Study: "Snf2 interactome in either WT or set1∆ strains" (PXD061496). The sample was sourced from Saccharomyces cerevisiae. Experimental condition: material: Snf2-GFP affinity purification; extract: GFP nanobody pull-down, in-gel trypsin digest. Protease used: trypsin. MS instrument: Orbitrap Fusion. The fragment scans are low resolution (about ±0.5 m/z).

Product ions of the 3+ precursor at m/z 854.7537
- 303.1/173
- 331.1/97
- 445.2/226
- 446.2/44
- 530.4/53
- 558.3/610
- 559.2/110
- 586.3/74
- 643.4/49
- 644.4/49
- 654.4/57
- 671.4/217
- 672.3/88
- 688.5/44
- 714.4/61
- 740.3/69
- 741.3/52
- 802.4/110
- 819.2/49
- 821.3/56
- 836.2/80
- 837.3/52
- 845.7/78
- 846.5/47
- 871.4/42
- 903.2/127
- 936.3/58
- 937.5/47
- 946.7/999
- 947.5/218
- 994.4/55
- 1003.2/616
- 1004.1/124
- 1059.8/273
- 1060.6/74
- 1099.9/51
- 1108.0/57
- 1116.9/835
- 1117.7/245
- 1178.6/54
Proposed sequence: (cam)-C(cam)LNLISDSNINNSSVAEKEEIR
Confidence: 40%
Labelled peaks: a2 (303.1); b2 (331.1); b3 (445.2); b3 M+1 (446.2); b4 (558.3); b4 M+1 (559.2); a5 (643.4); b5-NH3 (654.4); b5 (671.4); b5 M+1 (672.3); y12++ (688.5); b6-H2O (740.3); y14++ (802.4); y15++ (845.7); b16-H2O++ (871.4); y16++ (903.2); y17++ (946.7); y18++ (1003.2); y19++ (1059.8); y20++ (1116.9)